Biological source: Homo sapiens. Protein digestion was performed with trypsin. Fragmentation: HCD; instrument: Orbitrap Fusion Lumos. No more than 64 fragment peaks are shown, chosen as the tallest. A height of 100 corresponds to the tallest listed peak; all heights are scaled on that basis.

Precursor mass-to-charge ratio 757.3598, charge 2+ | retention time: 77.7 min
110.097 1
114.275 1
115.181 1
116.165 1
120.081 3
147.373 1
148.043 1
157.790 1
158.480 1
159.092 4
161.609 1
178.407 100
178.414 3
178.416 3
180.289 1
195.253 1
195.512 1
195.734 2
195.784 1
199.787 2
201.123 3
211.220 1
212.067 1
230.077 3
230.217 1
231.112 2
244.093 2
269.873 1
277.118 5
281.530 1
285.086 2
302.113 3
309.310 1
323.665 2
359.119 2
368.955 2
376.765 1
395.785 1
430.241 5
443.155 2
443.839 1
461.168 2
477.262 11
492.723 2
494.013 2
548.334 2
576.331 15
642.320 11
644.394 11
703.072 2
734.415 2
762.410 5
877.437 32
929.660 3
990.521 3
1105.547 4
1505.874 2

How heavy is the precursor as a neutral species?
Take the m/z, subtract 1.00728, multiply what remains by 2, and you get 1512.705 Da.

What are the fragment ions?
* 120.08 = immonium F
* 159.09 = immonium W
* 277.12 = y2-H2O
* 359.12 = DNE internal
* 477.26 = b2
* 548.33 = a3
* 576.33 = b3
* 734.42 = a4
* 762.41 = b4
* 877.44 = b5
* 990.52 = b6
* 1105.55 = b7

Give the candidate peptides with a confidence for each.
(tmtpro)-GDVWDIDNEF
Probability: 0.99
Lower-ranked matches: none

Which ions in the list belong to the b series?
b2, b3, b4, b5, b6 and b7.